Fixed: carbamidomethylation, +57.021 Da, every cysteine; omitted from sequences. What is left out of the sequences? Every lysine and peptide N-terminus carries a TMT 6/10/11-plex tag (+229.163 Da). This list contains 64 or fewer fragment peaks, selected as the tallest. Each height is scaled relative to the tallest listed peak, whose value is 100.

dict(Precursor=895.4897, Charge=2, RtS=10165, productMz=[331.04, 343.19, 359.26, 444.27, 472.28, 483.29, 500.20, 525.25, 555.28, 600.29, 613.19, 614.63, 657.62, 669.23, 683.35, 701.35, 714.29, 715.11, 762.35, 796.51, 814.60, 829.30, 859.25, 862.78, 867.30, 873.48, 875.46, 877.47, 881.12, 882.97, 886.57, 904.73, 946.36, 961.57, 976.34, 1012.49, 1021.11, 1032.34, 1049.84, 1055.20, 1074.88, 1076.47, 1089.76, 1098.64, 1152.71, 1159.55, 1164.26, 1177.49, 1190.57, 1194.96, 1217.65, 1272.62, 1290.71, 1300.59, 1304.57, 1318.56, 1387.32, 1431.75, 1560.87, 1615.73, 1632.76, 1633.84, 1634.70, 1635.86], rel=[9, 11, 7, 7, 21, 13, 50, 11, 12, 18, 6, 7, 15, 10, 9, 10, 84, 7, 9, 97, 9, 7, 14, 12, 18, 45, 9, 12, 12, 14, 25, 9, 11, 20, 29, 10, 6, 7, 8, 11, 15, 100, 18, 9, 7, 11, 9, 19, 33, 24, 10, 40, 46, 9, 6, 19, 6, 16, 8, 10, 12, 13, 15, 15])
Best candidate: ELQTIFDTLPPMR
Confidence: 0.99
Chemical formula: C78[13C]4H133N18[15N]O23S; Share of listed intensity explained: 63%; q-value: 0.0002; Organism: Homo sapiens
Assigned peaks: 331.04 a1 | 359.26 b1 | 444.27 a2 | 472.28 b2 | 500.20 y4 | 600.29 b3 | 613.19 y5 | 683.35 b4-H2O | 701.35 b4 | 714.29 y6 | 715.11 y6 iso1 | 796.51 b5-H2O | 814.60 b5 | 829.30 y7 | 886.57 parent-H2O++ | 961.57 b6 | 976.34 y8 | 1076.47 b7 | 1089.76 y9 | 1159.55 b8-H2O | 1177.49 b8 | 1190.57 y10 | 1272.62 b9-H2O | 1290.71 b9 | 1300.59 y11-H2O | 1318.56 y11 | 1431.75 y12 | 1615.73 b12

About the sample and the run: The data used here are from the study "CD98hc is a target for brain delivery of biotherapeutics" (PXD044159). The specimen is from Homo sapiens. Proteins were subjected to digestion with trypsin. Instrument = Orbitrap Fusion; fragmentation = CID. Fragments were measured at unit resolution, so match them within 0.5 m/z.